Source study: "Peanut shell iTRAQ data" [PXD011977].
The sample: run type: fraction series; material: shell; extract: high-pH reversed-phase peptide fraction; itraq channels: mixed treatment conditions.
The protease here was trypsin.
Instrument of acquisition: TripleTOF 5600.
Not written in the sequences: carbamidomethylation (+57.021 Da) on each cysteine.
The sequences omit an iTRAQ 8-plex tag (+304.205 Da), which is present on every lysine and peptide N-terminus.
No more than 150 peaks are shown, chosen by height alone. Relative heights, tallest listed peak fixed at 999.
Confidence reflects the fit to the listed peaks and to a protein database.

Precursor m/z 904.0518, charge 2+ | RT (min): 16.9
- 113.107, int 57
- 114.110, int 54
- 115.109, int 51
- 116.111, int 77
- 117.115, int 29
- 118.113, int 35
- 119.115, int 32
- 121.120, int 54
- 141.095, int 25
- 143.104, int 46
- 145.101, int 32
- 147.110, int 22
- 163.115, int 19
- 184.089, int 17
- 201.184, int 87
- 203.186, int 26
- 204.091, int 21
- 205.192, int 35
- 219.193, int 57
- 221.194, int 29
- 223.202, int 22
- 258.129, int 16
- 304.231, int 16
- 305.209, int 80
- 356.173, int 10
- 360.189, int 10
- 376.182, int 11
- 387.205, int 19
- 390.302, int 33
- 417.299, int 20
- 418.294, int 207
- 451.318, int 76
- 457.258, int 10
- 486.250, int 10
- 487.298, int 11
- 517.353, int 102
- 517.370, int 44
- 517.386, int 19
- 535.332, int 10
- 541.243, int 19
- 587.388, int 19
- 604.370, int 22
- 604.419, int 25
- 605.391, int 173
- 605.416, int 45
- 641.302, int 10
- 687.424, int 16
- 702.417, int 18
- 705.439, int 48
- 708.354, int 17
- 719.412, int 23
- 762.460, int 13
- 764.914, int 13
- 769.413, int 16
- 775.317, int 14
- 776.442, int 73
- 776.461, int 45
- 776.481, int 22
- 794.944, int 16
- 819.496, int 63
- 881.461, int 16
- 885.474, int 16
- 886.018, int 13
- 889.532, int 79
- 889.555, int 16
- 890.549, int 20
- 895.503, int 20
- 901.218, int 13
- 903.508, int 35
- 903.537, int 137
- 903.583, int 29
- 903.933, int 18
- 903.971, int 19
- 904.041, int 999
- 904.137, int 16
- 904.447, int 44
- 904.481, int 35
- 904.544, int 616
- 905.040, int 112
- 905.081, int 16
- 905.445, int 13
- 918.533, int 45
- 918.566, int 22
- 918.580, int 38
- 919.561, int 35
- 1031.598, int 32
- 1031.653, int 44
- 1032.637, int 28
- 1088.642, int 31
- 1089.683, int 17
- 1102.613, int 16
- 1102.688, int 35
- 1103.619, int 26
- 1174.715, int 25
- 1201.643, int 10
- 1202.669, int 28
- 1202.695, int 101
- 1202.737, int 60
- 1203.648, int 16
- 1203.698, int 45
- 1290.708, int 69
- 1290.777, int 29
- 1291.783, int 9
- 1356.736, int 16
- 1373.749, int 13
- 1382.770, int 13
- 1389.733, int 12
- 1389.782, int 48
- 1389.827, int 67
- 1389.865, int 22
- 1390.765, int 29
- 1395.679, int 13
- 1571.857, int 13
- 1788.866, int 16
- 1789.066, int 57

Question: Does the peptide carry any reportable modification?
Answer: No reportable modification.

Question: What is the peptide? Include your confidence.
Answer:
- IVSTGGVIGNPGK: near certain

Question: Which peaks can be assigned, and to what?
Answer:
- precursor++, 904.04
- b1, 418.29
- y3, 605.39
- b10, 1202.70
- intact tag, 305.21
- y6, 889.53
- reporter, 116.11
- y1, 451.32
- y11, 1290.71
- b6, 819.50
- reporter, 113.11
- reporter, 121.12
- reporter, 114.11
- reporter, 115.11
- b4, 705.44
- y12, 1389.78
- b10 isotope, 1203.70
- y5, 776.46
- b2, 517.37
- b8, 1031.65
- reporter, 118.11
- a1, 390.30
- reporter, 119.12
- b9, 1088.64
- reporter, 117.12
- b7, 918.57
- a7, 890.55
- y4-NH3, 702.42
- b4-H2O, 687.42
- b5, 762.46